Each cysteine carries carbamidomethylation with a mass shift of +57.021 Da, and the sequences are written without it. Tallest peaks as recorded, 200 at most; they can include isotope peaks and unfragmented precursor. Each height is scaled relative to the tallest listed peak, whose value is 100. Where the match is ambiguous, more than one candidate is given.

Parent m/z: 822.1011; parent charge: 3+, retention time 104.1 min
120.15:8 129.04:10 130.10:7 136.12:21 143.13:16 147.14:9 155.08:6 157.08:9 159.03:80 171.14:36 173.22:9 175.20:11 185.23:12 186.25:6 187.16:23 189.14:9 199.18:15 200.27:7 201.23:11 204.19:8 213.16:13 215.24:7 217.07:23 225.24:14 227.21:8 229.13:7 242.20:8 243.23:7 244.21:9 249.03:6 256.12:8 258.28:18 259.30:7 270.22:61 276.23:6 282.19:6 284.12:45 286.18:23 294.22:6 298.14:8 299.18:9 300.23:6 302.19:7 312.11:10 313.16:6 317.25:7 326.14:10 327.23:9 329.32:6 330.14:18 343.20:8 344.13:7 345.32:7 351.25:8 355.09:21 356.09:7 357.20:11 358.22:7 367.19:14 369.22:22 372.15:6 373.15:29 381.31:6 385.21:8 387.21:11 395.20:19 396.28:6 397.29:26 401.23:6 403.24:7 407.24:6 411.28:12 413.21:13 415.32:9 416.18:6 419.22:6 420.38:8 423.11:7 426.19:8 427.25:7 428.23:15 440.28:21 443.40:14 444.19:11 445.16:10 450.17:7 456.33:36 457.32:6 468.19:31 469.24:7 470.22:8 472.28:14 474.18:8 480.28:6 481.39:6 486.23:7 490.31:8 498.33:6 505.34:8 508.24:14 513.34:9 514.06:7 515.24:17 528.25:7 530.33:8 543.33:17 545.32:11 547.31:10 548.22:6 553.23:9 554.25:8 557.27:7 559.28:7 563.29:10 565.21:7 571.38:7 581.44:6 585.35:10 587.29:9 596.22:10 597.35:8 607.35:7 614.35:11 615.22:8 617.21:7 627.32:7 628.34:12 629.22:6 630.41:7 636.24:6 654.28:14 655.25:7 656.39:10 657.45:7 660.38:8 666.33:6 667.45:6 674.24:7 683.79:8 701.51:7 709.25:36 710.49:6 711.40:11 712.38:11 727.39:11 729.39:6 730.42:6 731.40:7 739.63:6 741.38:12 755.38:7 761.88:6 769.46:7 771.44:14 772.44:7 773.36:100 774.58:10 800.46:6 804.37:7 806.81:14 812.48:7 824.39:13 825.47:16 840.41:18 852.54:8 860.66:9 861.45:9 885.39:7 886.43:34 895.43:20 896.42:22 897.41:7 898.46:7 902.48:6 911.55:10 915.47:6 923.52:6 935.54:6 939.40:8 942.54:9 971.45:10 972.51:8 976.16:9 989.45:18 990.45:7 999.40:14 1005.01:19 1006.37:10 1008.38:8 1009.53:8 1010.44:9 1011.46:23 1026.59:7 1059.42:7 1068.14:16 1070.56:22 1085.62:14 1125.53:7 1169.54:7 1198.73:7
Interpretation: GIVWPDAIAPFQVAILPM[+15.9949]NMHK
Posterior probability: 55%
Lower-ranked matches: GIVWPDAIAPFQVAILPMNM[+15.9949]HK (confidence 45%)
What each peak is (best match): 120.15 Imm-F; 143.13 a2+; 147.14 y1+; 159.03 Imm-W; 171.14 b2+; 242.20 a3+; 270.22 b3+; 284.12 y2+; 415.32 y3+; 456.33 b4+; 457.32 b4+ M+1; 711.40 a7+; 771.44 y13++; 773.36 y6+; 852.54 b8+; 886.43 y7+; 923.52 b9+; 1005.01 y18++; 1070.56 y9+; 1169.54 y10+

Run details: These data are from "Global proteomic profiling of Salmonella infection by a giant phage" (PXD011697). The sample originates from Salmonella phage SPN3US. Sample details: material: cells; medium: M9CA medium with glucose. Proteolysis was carried out with trypsin. Spectra from Orbitrap Fusion Lumos. MS2 resolution: low (0.5 m/z tolerance).